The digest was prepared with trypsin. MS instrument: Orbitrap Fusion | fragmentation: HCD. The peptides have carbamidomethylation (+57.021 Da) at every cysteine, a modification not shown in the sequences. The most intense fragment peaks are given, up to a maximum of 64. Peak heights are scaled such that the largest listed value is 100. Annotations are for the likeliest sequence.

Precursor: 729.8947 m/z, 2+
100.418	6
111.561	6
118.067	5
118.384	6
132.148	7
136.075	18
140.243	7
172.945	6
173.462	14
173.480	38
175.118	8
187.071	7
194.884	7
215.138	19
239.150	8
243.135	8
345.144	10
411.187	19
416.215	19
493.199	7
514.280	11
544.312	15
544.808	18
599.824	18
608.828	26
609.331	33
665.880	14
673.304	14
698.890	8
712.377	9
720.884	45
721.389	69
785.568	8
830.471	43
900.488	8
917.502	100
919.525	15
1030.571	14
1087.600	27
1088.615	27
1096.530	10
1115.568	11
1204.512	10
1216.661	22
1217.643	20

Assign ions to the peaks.
917.502 (y8), 721.389 (parent-NH3++), 720.884 (parent-H2O++), 830.471 (y7), 609.331 (y11++ iso1), 1087.600 (y10), 608.828 (y11++), 1216.661 (y11), 411.187 (b4-H2O), 215.138 (a2), 544.808 (y10++ iso1), 599.824 (y11-H2O++), 544.312 (y10++), 1030.571 (y9), 175.118 (y1), 243.135 (b2), 900.488 (y8-NH3), 187.071 (internal-EG)

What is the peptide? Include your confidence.
ELEGLSGEEIVKR
How sure: 99%

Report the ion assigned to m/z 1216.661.
m/z 1216.661 corresponds to y11, i.e. the last 11 residues (EGLSGEEIVKR), charge 1+.

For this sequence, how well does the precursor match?
Calculated m/z 729.8936 implies an error of +1.6 ppm.

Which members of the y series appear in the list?
y1, y7, y8, y9, y10 and y11.

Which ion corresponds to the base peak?
m/z: 917.502 | Ion: y8 | Description: the last 8 residues (SGEEIVKR), charge 1+